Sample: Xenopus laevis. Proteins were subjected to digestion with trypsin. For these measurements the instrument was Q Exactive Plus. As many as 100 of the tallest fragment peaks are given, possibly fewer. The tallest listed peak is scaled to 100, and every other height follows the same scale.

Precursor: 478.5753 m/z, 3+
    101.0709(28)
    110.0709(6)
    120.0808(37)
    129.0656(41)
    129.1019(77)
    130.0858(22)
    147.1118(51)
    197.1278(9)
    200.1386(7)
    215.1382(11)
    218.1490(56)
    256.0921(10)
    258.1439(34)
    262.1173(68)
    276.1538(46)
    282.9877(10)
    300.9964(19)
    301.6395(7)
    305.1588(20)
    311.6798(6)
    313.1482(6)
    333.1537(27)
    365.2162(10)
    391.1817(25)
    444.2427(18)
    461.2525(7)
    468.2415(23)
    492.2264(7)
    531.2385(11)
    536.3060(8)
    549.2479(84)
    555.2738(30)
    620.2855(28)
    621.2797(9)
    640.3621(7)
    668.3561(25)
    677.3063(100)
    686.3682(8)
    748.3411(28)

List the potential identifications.
EIKDSLAGAGTDEK 99%

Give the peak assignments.
y1 147.1118; y2 276.1538; y3 391.1817; y4 492.2264; y5 549.2479; y6 620.2855; y7 677.3063; y8 748.3411; b6 686.3682; y1-18 129.1019; y1-17 130.0858; y2-18 258.1439; y5-18 531.2385; y6-18(2+) 301.6395; b4-18 468.2415; b5-18 555.2738; b6-18 668.3561; a2 215.1382; internal AG-28 101.0709; internal AG 129.0656; internal IKDS 444.2427

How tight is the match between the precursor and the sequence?
Taking 478.5755 as the calculated m/z, the error equals -0.3 ppm.